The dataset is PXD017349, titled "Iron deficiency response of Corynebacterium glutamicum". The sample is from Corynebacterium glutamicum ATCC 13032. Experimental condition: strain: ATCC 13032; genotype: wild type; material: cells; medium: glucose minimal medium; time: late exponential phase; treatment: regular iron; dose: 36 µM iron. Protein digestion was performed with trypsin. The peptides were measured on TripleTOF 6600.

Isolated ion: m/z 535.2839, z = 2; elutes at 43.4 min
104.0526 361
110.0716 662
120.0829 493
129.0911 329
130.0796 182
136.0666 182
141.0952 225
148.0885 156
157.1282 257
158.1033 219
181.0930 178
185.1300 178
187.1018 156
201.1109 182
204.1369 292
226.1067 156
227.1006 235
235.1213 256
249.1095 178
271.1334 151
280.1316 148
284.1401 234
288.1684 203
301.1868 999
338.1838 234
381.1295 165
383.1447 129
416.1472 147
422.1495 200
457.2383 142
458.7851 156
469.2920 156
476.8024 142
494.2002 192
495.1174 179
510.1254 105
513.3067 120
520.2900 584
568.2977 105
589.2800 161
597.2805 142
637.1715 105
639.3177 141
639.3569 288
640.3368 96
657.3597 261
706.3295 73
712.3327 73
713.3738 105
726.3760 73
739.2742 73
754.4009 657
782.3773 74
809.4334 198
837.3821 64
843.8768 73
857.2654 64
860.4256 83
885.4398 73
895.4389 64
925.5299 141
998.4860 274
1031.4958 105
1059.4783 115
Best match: LAMPHTMLR
Probability correct: 99%
Modifications: none
Molecular formula: C46H80N14O11S2
Calculated monoisotopic mass: 1068.5572 Da
Share of listed intensity explained: 24%
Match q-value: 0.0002
Organism: Corynebacterium glutamicum
Measured neutral mass: 1068.553 Da
Peaks accounted for: 104.0526 is immonium M, 110.0716 is immonium H, 185.1300 is b2, 288.1684 is a3, 520.2900 is y4, 657.3597 is y5, 754.4009 is y6, 782.3773 is b7, 885.4398 is y7, 895.4389 is b8